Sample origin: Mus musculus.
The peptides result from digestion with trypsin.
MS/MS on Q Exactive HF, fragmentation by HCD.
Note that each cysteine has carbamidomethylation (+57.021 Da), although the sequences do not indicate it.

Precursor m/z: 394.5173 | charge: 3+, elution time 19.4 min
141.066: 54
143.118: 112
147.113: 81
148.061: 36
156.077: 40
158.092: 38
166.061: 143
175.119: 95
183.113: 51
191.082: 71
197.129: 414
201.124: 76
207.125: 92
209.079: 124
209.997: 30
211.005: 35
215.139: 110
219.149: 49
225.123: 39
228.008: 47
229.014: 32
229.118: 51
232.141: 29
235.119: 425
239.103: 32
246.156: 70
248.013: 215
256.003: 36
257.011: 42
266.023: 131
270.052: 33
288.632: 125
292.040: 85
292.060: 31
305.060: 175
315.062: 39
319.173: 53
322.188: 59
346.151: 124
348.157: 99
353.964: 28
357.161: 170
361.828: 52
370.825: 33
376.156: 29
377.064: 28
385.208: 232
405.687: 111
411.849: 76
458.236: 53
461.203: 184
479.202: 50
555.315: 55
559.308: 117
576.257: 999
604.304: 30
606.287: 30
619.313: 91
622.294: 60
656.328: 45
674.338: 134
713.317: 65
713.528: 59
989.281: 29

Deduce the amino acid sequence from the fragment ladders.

From precursor m/z 394.5173 and charge 3+, the neutral mass comes to 1180.530 Da.

Take water plus a proton (19.018) as the start and read the y series from the C-terminus:
y1 175.119: +156.101 = R
y2 232.141: +57.022 = G
y3 319.173: +87.032 = S
y4 479.202: +160.029 = C(+57.02)
y5 576.257: +97.055 = P
y6 713.317: +137.060 = H
From: last y ion; to: whole peptide (MH+); difference: 468.22 = an unread stretch

Partial sequence: (468.22 Da)HPCSGR.

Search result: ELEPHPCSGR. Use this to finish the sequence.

Gap 468.22 -> ELEP (468.222)
The whole peptide comes to 1180.530 Da, against 1180.530 measured.

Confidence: firm, 99%
Fragment annotation: 576.26 y5+; 461.20 y8-H2O++; 357.16 y6++; 288.63 y5++; 405.69 y7++; 215.14 a2+; 348.16 y6-H2O++; 175.12 y1+; 713.32 y6+; 319.17 y3+; 479.20 y4+; 225.12 b2-H2O+; 158.09 y1-NH3+; 606.29 b5+; 232.14 y2+